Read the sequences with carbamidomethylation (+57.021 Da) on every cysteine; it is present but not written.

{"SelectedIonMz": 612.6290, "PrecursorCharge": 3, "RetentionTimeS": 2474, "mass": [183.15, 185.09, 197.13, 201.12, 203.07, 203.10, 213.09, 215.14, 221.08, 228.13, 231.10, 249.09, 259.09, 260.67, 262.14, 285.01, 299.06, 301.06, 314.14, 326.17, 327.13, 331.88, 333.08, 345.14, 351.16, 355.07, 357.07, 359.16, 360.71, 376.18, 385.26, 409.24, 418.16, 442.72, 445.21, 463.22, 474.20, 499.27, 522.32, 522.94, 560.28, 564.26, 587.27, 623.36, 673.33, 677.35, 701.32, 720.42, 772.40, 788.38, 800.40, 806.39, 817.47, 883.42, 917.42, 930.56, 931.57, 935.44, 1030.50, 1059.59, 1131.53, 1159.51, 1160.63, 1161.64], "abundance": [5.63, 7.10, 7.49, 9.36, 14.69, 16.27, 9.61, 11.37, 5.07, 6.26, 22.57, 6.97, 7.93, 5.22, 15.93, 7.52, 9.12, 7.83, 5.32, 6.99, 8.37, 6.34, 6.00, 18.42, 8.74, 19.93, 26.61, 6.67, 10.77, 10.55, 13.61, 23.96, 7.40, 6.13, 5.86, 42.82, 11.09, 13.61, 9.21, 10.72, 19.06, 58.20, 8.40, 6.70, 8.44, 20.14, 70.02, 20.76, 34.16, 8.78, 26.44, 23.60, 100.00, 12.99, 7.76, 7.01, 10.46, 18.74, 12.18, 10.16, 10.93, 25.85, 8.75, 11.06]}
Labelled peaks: 197.13 -> internal-LT-H2O, 201.12 -> internal-VT, 203.07 -> b2, 203.10 -> internal-TE-CO, 213.09 -> internal-TE-H2O, 215.14 -> internal-LT, 228.13 -> internal-LN, 231.10 -> internal-TE, 259.09 -> internal-EE, 262.14 -> y2, 351.16 -> b6^2, 359.16 -> y3-NH3, 376.18 -> y3, 418.16 -> internal-TSND, 442.72 -> b8-NH3^2, 445.21 -> y4-H2O, 463.22 -> y4, 474.20 -> b4, 499.27 -> internal-DRLN, 564.26 -> y5, 587.27 -> b5, 673.33 -> y12-NH3^2, 677.35 -> y6, 701.32 -> b6, 772.40 -> a7, 788.38 -> y7-H2O, 800.40 -> b7, 806.39 -> y7, 883.42 -> b8-H2O, 917.42 -> y8-H2O, 935.44 -> y8, 1030.50 -> b9, 1131.53 -> a10, 1159.51 -> b10
Leading candidate: SDDRLNVTEELTSNDK - 0.99
Precursor error: +5.8 ppm | Matched intensity: 58% | Cleavages seen: 12 of 15 | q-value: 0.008 | Organism: Homo sapiens | Observed mass: 1834.865 Da | Termini: one end was not made by the enzyme

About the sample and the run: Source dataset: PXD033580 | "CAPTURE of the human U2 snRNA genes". Taxon: Homo sapiens. CRISPR affinity purification in situ of regulatory elements (CAPTURE) was used to identify proteins associated with the tandemly repeated human U2 snRNA genes. HEK293 cells stably expressing biotinylated dCas9 and BirA were transfected with a guide RNA targeting the distal sequence element (DSE, guide 3) or the proximal sequence element (PSE, guide 6), or left without guide as a negative control. Crosslinked chromatin was pulled down with streptavidin and the proteins were identified by mass spectrometry. Sample conditions: strain: HEK293 stably expressing dCas9BAP and BirA; material: crosslinked chromatin; treatment: no guide (dCas9 alone); extract: streptavidin pull-down of biotinylated dCas9 (CAPTURE). Digestion was done with trypsin. The instrument was Q Exactive, and the fragmentation method was HCD.